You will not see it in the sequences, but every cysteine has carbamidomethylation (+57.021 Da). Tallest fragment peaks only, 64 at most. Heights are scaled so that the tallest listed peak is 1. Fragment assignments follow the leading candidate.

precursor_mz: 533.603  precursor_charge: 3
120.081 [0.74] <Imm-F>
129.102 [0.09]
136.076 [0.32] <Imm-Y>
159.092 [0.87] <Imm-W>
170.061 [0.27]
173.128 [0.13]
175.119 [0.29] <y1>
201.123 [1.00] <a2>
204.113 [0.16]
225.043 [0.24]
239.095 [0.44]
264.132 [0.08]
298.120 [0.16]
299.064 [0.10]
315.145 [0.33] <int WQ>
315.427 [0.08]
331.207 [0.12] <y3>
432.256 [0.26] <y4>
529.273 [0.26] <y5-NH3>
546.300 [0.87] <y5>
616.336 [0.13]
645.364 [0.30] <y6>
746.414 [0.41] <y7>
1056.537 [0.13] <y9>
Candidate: DIWQYFTVNTGVR
P(correct): 99%
Alternative assignments: none close
Calculated mass: 1597.7889 Da
Share of listed intensity explained: 76%
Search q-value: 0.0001
Protein match: GMP synthase [glutamine-hydrolyzing] (guaA, Q8DU81)
Precursor neutral mass: 1597.787 Da
Stretches of unproven order: D1-Q4, Y5-F6, G11-V12

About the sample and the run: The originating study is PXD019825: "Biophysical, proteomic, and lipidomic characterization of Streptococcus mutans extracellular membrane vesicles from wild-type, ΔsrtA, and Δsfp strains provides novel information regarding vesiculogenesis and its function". The material is from Streptococcus mutans serotype C. Recorded for this sample: material: cytoplasmic membrane; medium: Terleckyj defined medium; genotype: srtA deletion. Digestion protease: trypsin. Instrument of acquisition: Q Exactive HF.